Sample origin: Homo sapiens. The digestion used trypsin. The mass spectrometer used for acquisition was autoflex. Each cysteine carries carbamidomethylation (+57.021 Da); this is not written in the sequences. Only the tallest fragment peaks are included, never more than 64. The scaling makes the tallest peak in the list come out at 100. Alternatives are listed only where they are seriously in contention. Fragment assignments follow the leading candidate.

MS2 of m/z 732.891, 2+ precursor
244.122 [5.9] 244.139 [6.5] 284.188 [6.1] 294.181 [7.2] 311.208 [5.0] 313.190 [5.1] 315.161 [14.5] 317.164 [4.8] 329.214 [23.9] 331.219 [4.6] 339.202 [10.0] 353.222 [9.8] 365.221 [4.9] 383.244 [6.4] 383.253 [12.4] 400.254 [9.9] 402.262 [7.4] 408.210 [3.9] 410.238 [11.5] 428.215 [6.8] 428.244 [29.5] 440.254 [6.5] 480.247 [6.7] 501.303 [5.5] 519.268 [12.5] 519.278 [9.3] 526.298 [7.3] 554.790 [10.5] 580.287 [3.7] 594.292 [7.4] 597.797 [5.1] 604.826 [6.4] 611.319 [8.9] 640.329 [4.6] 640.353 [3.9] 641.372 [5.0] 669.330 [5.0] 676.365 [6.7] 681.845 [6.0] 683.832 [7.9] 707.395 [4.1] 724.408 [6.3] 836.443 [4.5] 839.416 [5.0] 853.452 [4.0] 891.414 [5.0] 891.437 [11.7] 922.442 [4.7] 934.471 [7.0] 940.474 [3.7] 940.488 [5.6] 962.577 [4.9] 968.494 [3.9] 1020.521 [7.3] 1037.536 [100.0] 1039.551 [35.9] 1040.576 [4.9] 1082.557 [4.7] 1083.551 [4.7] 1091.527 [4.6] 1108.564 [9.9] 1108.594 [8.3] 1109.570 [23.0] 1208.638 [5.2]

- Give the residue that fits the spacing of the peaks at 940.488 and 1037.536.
  Here the gap is 97.048, a match for proline (P) with its residue mass of 97.053.

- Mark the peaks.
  [(383.244, "y3 +HVK"), (611.319, "y5 +NN"), (724.408, "y6 +I"), (940.488, "y8 +DT"), (1037.536, "y9 +P"), (519.268, "y9++"), (1108.564, "y10 +A"), (554.790, "y10++"), (676.365, "y13++ +GSV"), (428.244, "b5"), (640.329, "b7 +PD"), (968.494, "b10 +TIN"), (1082.557, "b11 +N"), (594.292, "y5-NH3"), (707.395, "y6-NH3"), (1020.521, "y9-NH3"), (1091.527, "y10-NH3"), (339.202, "b4-H2O"), (410.238, "b5-H2O"), (836.443, "b9-H2O"), (400.254, "a5"), (1083.551, "b11 M+1")]

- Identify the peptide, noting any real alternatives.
  IGSVAPDTINNHVK, firm

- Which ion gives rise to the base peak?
  The ion y9 gives the peak at m/z 1037.536; it corresponds to the last 9 residues (PDTINNHVK), charge 1+.